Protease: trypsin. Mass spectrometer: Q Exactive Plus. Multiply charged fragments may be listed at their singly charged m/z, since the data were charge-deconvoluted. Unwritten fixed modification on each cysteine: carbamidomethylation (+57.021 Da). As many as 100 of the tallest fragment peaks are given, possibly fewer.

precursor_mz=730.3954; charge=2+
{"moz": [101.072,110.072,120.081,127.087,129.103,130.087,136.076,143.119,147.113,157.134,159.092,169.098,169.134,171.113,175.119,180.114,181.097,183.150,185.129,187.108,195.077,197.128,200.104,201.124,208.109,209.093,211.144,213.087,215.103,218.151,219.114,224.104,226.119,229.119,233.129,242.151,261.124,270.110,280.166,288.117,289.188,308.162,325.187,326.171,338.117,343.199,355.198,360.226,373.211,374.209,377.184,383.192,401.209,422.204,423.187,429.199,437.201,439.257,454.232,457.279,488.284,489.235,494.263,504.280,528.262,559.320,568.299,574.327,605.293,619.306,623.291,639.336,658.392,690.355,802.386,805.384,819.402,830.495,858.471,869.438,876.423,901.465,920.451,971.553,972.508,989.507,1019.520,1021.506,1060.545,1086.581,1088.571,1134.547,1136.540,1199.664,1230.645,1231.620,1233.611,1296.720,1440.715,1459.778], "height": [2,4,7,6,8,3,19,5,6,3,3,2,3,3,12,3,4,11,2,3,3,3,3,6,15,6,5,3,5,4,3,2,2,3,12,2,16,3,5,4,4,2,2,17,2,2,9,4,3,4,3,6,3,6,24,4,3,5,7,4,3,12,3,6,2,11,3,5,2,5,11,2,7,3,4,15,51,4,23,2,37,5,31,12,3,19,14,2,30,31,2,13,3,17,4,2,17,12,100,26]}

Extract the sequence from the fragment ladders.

The precursor ion at m/z 730.3954 carries charge 2+, so its neutral mass is 1458.776 Da.

y series from the C-terminal end, starting value H2O + H+ (19.018):
y1 147.113: +128.095 = K
y2 218.151: +71.038 = A
y3 289.188: +71.037 = A
y4 360.226: +71.038 = A
y5 488.284: +128.058 = Q
y6 559.320: +71.036 = A
y7 658.392: +99.072 = V
y9 858.471: +200.079 = a gap that could be A + E
y10 971.553: +113.082 = L/I
y11 1086.581: +115.028 = D
y12 1199.664: +113.083 = L/I
y13 1296.720: +97.056 = P
Gap from the last y ion to MH+: 163.06 = Y

b series (read from the N-terminus; start 1.007, a proton):
b2 261.124: +260.117 = a gap that could be L/I + M(+15.99), or P + Y
b3 374.209: +113.085 = L/I
b4 489.235: +115.026 = D
b ion 901.465: +412.230 = a gap (residues unknown)
b ion 972.508: +71.043 = A

Partial sequence: YPLDL(200.079 Da)VAQAAAK. Read L as L or I.

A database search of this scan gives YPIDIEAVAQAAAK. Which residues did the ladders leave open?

200.079 = EA (calculated 200.080)
Total: 1458.772 Da calculated, 1458.776 Da from the precursor.

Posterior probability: 99%
Peak labels: 1086.581 -> y11, 1459.778 -> parent, 858.471 -> y9, 136.076 -> immonium Y, 326.171 -> PID internal, 1199.664 -> y12, 261.124 -> b2, 1296.720 -> y13, 233.129 -> a2, 489.235 -> b4, 971.553 -> y10, 559.320 -> y6, 129.103 -> y1-H2O, 658.392 -> y7, 147.113 -> y1, 201.124 -> y2-NH3, 901.465 -> b8, 439.257 -> PIDI internal, 360.226 -> y4, 218.151 -> y2, 374.209 -> b3, 429.199 -> DIEA internal, 289.188 -> y3, 488.284 -> y5, 972.508 -> b9, 130.087 -> y1-NH3, 568.299 -> PIDIE internal, 101.072 -> immonium Q, 639.336 -> PIDIEA internal, 242.151 -> AVA internal, 343.199 -> y4-NH3